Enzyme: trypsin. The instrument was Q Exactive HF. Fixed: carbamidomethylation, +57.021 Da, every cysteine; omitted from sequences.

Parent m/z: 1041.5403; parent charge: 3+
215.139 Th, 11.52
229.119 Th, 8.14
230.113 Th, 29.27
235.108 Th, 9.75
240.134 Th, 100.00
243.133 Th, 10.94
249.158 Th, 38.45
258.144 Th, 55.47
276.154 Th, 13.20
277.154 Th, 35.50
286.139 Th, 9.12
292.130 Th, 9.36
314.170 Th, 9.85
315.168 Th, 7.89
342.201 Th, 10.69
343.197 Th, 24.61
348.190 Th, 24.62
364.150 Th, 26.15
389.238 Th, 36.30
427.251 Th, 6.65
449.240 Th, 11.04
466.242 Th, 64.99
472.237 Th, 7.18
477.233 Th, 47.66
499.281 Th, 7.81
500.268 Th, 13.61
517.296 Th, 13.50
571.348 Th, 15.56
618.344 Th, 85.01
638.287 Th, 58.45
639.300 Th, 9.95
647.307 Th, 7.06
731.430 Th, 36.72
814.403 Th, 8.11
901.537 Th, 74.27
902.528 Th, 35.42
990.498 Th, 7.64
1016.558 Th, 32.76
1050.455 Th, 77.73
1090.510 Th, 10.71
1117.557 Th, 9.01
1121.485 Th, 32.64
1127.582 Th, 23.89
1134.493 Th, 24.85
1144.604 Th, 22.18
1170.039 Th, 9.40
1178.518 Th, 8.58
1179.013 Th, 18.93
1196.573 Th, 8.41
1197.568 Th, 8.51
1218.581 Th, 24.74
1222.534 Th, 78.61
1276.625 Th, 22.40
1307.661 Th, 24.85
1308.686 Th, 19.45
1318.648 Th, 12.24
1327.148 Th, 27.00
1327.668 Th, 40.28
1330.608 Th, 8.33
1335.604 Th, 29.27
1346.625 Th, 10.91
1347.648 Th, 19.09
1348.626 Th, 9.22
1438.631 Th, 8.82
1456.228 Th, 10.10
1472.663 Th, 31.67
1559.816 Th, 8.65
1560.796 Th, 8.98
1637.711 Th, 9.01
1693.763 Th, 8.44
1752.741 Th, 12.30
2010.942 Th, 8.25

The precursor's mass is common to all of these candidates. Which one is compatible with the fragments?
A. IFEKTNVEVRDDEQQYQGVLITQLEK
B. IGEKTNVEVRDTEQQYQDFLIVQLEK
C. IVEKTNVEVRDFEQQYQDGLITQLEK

Result: C, IVEKTNVEVRDFEQQYQDGLITQLEK.

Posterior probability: 0.99
Annotated peaks:
258.144,y2-H2O
276.154,y2
286.139,internal DGL
315.168,internal TNV
342.201,b3
343.197,b6(2+)
389.238,y3
472.237,internal TQLE
499.281,y4-H2O
500.268,y4-NH3
517.296,y4
571.348,b5
618.344,y5
731.430,y6
901.537,y8
1016.558,y9
1127.582,y10-NH3
1144.604,y10
1196.573,b20(2+)
1276.625,y21(2+)
1307.661,y11
1318.648,y22-NH3(2+)
1327.148,y22(2+)
1559.816,b13